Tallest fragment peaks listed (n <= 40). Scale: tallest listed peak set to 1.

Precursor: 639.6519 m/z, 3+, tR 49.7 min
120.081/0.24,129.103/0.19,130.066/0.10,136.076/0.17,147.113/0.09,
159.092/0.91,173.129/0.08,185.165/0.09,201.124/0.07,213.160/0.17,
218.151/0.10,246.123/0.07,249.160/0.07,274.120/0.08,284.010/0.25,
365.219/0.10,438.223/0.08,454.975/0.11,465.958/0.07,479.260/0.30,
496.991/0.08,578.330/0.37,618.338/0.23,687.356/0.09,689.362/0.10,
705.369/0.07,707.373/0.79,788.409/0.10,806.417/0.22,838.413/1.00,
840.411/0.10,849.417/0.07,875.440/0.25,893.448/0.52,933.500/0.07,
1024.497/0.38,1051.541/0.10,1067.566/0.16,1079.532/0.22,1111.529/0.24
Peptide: FRTVNSTSWMEVNFAK
Estimated probability: 0.99
Mods: none
Elemental formula: C86H129N23O25S
Precursor mass error: +4.6 ppm
Intensity explained: 81%
Protein's organism: Homo sapiens
Measured neutral mass: 1915.934 Da
Order not shown by the fragments: F1-N5
Assignments: 120.081 = F immonium, 129.103 = y1-H2O+, 147.113 = y1+, 159.092 = W immonium, 201.124 = y2-NH3+, 218.151 = y2+, 246.123 = internal-SW-CO, 274.120 = internal-SW, 365.219 = y3+, 438.223 = b8-H2O++, 479.260 = y4+, 578.330 = y5+, 618.338 = b5+, 687.356 = b6-H2O+, 689.362 = y6-H2O+, 705.369 = b6+, 707.373 = y6+, 788.409 = b7-H2O+, 806.417 = b7+, 838.413 = y7+, 875.440 = b8-H2O+, 893.448 = b8+, 1024.497 = y8+, 1051.541 = a9+, 1079.532 = b9+, 1111.529 = y9+

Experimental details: Source species: Homo sapiens. The peptides come from proteins digested with trypsin. The technique used to fragment the peptides was HCD.